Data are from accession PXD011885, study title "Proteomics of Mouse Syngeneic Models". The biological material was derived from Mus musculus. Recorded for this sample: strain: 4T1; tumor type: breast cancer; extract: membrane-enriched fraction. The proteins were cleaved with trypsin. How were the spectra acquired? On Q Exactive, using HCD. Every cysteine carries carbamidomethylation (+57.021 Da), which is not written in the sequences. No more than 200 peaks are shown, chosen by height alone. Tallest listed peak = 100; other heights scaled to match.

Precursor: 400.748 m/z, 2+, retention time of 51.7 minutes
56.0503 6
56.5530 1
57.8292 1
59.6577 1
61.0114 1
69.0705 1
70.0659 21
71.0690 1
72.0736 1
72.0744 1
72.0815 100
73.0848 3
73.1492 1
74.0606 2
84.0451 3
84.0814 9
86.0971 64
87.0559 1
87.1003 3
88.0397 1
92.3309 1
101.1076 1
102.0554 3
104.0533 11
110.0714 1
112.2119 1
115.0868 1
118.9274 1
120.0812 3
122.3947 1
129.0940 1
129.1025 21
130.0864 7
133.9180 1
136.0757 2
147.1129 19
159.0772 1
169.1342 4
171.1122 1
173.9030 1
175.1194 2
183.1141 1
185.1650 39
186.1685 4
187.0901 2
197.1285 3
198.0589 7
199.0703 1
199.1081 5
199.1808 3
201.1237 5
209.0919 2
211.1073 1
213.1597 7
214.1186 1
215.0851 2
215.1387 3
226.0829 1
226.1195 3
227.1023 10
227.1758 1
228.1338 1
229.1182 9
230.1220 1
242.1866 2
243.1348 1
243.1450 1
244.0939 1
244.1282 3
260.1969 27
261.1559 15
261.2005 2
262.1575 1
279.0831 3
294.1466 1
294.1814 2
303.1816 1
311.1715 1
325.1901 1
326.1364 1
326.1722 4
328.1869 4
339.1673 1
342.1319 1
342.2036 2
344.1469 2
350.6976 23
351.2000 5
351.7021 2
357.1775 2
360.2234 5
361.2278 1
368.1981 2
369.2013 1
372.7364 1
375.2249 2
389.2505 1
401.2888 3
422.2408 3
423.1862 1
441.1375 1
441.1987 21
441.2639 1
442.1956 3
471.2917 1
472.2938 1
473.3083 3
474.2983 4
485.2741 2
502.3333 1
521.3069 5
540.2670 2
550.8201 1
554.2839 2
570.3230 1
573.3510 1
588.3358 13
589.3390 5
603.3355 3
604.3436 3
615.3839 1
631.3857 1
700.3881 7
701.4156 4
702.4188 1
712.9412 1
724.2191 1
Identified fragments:
147.1129	y1
261.1559	y2
360.2234	y3
473.3083	y4
588.3358	y5
701.4156	y6
213.1597	b2
328.1869	b3
129.1025	y1-H2O
130.0864	y1-NH3
243.1450	y2-H2O
244.1282	y2-NH3
570.3230	y5-H2O
185.1650	a2
201.1237	internal ID-CO
214.1186	internal VN
229.1182	internal ID
342.2036	internal IDL
72.0815	Imm-V
84.0814	Imm-K-NH3
86.0971	Imm-L/I
87.0559	Imm-N
88.0397	Imm-D
101.1076	Imm-K
73.0848	Imm-V iso1
87.1003	Imm-L/I iso1
186.1685	a2 iso1
230.1220	internal ID iso1
262.1575	y2 iso1
361.2278	y3 iso1
589.3390	y5 iso1
702.4188	y6 iso1
Leading candidate: VIDLVNK
Confidence: high, 99%
Modified residues: none
Theoretical neutral mass: 799.4804 Da
Backbone bonds with an ion: 6 of 6
Source protein: Mitochondrial proton/calcium exchanger protein (Letm1, Q9Z2I0)
Position in protein: 690-696
Neutral mass: 799.481 Da
Residues whose order the peaks leave open: none
Likely also present: VPEVDIK, 2+, precursor 400.23. Ions: b2 197.1285, y2 260.1969, b3 326.1722, y3 375.2249, b5 540.2670, y5 603.3355, y6 700.3881